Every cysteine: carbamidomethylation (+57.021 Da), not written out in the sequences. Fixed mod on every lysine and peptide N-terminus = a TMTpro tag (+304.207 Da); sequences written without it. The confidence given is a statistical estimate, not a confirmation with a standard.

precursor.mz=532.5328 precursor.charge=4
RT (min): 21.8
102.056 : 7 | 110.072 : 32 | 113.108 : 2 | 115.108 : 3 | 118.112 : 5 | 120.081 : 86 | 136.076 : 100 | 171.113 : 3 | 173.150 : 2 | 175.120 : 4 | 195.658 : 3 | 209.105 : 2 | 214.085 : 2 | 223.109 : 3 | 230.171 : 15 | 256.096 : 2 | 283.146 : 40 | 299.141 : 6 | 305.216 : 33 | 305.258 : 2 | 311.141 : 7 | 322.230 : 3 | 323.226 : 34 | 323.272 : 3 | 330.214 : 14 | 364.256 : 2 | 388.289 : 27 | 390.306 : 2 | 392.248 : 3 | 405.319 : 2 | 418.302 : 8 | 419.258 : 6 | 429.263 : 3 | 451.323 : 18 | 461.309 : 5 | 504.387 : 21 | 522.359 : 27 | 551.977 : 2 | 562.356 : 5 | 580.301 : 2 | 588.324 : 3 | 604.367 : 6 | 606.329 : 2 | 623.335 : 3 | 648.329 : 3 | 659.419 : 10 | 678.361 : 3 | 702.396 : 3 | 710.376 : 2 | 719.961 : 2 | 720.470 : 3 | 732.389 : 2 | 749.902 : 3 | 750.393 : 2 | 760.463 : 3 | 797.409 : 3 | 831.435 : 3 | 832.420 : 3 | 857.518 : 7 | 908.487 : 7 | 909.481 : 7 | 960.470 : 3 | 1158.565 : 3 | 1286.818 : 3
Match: FYYSSGSSSPTHAK
Estimated confidence: 90%
Modifications: only the fixed ones
Calculated mass: 2126.0930 Da
Precursor error: +4.3 ppm
Bond coverage: 6 of 13
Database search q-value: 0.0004
Species: Mus musculus
Observed mass: 2126.102 Da
Stretches of unproven order: F1-S5, G6-S9
Ion assignments: imm. H 110.072, imm. F 120.081, imm. Y 136.076, HA internal 209.105, cleaved tag 305.216, y3^2 330.214, y5^2 429.263, y1 451.323, y2 522.359, y9^2 588.324, y10-NH3^2 623.335, y3 659.419, y4 760.463, y5 857.518

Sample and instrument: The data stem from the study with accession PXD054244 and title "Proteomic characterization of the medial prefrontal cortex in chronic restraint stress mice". The analysed material came from Mus musculus. The proteins were cleaved with trypsin. Which instrument? Orbitrap Fusion Lumos.